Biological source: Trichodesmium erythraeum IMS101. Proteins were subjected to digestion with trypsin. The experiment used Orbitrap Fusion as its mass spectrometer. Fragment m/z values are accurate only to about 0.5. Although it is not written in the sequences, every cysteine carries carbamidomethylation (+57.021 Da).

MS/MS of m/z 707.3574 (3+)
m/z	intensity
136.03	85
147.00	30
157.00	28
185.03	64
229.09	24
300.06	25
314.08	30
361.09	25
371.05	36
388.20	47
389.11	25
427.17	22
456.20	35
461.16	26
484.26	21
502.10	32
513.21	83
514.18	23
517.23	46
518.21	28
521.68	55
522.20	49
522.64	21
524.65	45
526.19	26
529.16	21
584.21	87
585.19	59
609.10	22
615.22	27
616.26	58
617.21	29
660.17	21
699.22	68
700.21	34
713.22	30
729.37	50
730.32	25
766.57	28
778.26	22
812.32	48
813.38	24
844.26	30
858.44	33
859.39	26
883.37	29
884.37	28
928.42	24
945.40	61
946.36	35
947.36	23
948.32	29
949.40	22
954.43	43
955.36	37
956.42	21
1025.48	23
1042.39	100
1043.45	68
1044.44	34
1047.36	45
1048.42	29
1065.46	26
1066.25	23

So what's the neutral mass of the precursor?
M = (m/z − 1.00728) × 3 = 2119.050 Da.

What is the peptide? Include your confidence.
IAIDAMGGDYAPSEIVEGAIK [99%]

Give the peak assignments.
{"y10": 1042.39, "immonium Y": 136.03, "y10 isotope": 1043.45, "b2": 185.03, "y9": 945.40, "y6": 616.26, "y10²⁺": 521.68, "y7": 729.37, "y4": 388.20, "y5": 517.23, "y9 isotope": 946.36, "y8": 858.44, "y1": 147.00, "b9": 844.26, "y6 isotope": 617.21, "b6": 615.22, "y7 isotope": 730.32, "y9-NH3": 928.42, "y10-NH3": 1025.48, "b5": 484.26}

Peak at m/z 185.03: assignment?
m/z 185.03 is labelled b2, which refers to the first 2 residues (IA), charge 1+.

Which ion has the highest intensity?
The peak at m/z 1042.39 is y10: the last 10 residues (PSEIVEGAIK), charge 1+.

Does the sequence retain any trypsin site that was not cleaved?
No missed cleavages.